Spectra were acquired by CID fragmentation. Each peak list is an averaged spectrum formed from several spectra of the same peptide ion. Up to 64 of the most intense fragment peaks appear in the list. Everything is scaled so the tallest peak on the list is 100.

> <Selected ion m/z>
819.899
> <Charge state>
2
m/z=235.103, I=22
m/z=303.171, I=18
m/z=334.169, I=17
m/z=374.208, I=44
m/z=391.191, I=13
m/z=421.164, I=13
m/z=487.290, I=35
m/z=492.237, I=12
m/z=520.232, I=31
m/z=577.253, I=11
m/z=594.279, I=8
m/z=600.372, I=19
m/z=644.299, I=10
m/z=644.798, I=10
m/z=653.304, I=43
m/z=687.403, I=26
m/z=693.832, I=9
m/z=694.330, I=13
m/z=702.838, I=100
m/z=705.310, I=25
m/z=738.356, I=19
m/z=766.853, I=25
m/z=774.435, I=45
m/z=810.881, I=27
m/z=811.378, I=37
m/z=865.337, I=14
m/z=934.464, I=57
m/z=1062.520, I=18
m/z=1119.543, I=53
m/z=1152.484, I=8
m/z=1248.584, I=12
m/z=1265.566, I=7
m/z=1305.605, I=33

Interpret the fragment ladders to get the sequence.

The 2+ precursor ion, m/z 819.899, has neutral mass 1637.783 Da.

y ladder as read from the C-terminus, with water plus a proton (19.018) as the base:
y2 303.171: +284.153 = a gap that could be Q + R
y3 374.208: +71.037 = A
y4 487.290: +113.082 = L/I
y5 600.372: +113.082 = L/I
y6 687.403: +87.031 = S
y7 774.435: +87.032 = S
y? 934.464: +160.029 = a gap that could be C + G
y? 1062.520: +128.056 = Q
y? 1119.543: +57.023 = G
y? 1248.584: +129.041 = E
y? 1305.605: +57.021 = G
MH+ minus the last y ion: 333.19 = an unresolved gap

Reading from the N-terminal end, the b series starts at a proton (1.007):
b2 235.103: +234.096 = a gap that could be A + Y, or F + S, or H + P
b3 334.169: +99.066 = V
b4 391.191: +57.022 = G
b5 520.232: +129.041 = E
b6 577.253: +57.021 = G
b7 705.310: +128.057 = Q
b? 865.337: +160.027 = a gap that could be C + G
b? 1152.484: +287.147 = a gap that could be M + R
b? 1265.566: +113.082 = L/I
Difference between MH+ less water and the last b ion: 355.21 = an unresolved gap

The steps fix (234.096 Da)VGEGQ(160.027 Da)SSLLA(284.153 Da), where a mass stands for residues that they leave open. Each L may be isoleucine.

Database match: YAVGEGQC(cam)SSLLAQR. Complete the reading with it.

The gap of 234.096 is YA, calculated 234.100.
The gap of 160.027 is C(cam), calculated 160.031.
The gap of 284.153 is QR, calculated 284.160.
Total: 1637.783 Da calculated, 1637.783 Da from the precursor.

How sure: 99%
Annotation:
ion	m/z
b2	235.103
y2	303.171
b3	334.169
y3	374.208
b4	391.191
y4	487.290
a5	492.237
b5	520.232
b6	577.253
y5	600.372
y12-18^2	644.299
y12-17^2	644.798
y12^2	653.304
y6	687.403
y13-18^2	693.832
y13-17^2	694.330
y13^2	702.838
b7	705.310
y14^2	738.356
y7	774.435
precursor-18^2	810.881
precursor-17^2	811.378
b8	865.337
y8	934.464
y9	1062.520
y10	1119.543
b11	1152.484
y11	1248.584
b12	1265.566
y12	1305.605